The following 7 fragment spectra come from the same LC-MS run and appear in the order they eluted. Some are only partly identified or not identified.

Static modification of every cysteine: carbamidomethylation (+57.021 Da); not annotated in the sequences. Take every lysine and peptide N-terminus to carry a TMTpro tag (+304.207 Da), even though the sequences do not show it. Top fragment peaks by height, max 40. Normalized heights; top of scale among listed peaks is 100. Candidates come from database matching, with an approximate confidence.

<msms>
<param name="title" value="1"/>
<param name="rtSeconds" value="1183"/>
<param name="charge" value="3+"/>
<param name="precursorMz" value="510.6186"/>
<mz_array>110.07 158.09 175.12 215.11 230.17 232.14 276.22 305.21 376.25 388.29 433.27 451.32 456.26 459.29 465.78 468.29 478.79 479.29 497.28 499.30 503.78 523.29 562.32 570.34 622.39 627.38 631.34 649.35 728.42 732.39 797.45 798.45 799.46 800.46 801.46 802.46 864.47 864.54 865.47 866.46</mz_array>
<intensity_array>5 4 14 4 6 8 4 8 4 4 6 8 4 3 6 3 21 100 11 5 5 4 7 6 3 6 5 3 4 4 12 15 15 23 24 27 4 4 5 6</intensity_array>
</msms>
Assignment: AGESTASGNK 0.90
Calculated mass: 1528.8342 Da; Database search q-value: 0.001
Assigned peaks: 451.32 -> y1, 305.21 -> whole tag, 562.32 -> b3, 433.27 -> b2, 631.34 -> b4-H2O, 732.39 -> b5-H2O, 376.25 -> b1, 649.35 -> b4, 622.39 -> y3

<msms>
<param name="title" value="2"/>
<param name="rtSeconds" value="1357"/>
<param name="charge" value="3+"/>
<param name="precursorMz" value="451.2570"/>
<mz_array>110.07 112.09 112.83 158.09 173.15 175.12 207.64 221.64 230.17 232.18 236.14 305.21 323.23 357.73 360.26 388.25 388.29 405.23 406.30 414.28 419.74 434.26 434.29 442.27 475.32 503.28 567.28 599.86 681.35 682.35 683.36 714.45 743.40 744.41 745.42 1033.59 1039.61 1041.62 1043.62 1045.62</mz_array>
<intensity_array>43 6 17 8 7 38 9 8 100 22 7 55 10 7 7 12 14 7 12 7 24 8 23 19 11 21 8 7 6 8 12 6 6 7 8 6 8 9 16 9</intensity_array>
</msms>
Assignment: none found

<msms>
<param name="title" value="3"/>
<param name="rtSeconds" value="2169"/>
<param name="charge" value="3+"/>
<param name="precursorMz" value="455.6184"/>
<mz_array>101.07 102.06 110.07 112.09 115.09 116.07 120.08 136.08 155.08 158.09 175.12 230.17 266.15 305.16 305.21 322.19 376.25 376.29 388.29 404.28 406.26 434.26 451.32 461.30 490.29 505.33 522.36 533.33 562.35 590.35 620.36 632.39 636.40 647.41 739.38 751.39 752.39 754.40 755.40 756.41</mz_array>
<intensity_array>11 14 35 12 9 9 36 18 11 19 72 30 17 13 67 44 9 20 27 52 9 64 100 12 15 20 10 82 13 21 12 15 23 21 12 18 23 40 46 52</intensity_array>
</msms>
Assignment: EVVPGQK 0.65; none of these 0.35
Assigned peaks: 451.32 -> y1, 533.33 -> b2, 305.21 -> whole tag, 434.26 -> b1, 636.40 -> y3, 505.33 -> a2, 632.39 -> b3, 102.06 -> imm(E), 562.35 -> y2-NH3, 101.07 -> imm(Q), 406.26 -> a1

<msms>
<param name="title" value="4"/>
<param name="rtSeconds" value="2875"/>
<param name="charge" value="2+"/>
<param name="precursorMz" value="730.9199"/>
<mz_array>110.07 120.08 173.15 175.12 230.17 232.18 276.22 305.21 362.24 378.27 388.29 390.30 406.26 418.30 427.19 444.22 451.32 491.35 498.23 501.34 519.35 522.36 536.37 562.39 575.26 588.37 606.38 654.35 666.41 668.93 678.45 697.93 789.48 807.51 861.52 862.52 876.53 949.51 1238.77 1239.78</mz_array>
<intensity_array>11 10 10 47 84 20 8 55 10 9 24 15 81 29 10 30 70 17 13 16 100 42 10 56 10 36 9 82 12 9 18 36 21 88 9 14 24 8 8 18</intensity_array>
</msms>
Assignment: not identified

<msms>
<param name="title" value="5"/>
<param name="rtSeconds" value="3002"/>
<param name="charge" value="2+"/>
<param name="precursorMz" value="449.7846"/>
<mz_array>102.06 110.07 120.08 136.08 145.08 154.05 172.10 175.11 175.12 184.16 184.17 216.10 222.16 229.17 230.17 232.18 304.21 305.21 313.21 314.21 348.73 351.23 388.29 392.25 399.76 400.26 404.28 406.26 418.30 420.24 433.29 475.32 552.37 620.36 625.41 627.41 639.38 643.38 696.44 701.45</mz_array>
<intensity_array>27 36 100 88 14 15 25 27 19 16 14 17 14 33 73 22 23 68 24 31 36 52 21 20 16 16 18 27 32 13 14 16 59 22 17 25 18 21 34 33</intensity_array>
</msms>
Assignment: none found

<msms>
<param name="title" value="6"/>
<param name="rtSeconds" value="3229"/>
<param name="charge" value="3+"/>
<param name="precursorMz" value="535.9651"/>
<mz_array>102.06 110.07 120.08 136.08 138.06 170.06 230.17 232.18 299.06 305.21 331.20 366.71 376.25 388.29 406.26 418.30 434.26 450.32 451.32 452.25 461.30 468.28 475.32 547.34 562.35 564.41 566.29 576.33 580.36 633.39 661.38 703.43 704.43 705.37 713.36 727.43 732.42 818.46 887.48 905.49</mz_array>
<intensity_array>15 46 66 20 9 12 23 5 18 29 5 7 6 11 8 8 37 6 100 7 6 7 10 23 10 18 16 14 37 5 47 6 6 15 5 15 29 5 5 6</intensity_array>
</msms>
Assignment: ELNAM(+15.99)FEK 0.98
Calculated mass: 1604.8729 Da; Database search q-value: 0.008
Assigned peaks: 451.32 -> y1, 120.08 -> imm(F), 661.38 -> b3, 434.26 -> b1, 580.36 -> y2, 305.21 -> whole tag, 732.42 -> b4, 547.34 -> b2, 727.43 -> y3, 102.06 -> imm(E), 562.35 -> y2-H2O, 406.26 -> a1, 704.43 -> a4, 633.39 -> a3

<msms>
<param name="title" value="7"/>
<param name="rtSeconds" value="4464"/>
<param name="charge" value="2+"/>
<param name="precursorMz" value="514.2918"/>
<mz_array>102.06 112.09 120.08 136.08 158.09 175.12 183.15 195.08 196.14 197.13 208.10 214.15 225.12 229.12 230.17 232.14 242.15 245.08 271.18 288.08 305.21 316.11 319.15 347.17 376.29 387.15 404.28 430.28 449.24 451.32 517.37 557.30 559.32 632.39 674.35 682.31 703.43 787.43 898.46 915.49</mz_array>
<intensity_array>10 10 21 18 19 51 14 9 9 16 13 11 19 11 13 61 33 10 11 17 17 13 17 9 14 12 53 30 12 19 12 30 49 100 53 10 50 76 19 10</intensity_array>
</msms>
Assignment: unidentified

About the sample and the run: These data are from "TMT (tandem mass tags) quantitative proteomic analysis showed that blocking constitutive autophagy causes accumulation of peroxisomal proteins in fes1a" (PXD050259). The sample derives from Arabidopsis thaliana. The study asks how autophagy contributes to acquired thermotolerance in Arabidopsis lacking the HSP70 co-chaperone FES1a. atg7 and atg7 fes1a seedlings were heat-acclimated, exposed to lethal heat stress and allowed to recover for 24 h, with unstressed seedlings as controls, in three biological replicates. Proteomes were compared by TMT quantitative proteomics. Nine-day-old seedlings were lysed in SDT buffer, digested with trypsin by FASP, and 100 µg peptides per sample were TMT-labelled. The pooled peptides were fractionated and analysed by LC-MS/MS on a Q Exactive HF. Peptides were produced with trypsin as the protease. The measurements used Q Exactive HF as the mass spectrometer and HCD for fragmentation.